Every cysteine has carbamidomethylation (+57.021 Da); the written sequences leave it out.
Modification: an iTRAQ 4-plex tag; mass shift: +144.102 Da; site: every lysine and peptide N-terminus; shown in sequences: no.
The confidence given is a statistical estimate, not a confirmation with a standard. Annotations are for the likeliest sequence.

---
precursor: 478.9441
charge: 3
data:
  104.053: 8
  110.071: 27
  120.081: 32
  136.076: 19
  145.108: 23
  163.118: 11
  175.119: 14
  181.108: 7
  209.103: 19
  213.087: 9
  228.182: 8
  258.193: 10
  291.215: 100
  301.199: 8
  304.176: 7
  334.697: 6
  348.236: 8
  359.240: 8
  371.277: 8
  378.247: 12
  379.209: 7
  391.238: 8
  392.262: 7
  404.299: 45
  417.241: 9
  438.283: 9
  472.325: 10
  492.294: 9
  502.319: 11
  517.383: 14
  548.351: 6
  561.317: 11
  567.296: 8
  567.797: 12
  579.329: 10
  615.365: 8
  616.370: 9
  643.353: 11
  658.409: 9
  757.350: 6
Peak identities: 104.053 -> M immonium, 145.108 -> whole tag, 291.215 -> y(1), 378.247 -> y(2), 548.351 -> y(4), 643.353 -> b(4)
Proposed sequence: QLQEMLGLSK
Confidence: fairly high
Monoisotopic mass: 1433.8156 Da
Mass error: -3.5 ppm
Share of listed intensity explained: 28%
Bond coverage: 4 of 9
Neutral mass: 1433.810 Da
Order not shown by the fragments: Q1-E4, M5-L6, G7-L8

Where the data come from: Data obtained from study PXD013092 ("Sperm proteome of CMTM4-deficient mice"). The sample was prepared from Mus musculus. The proteins underwent trypsin digestion. Instrument used: Q Exactive.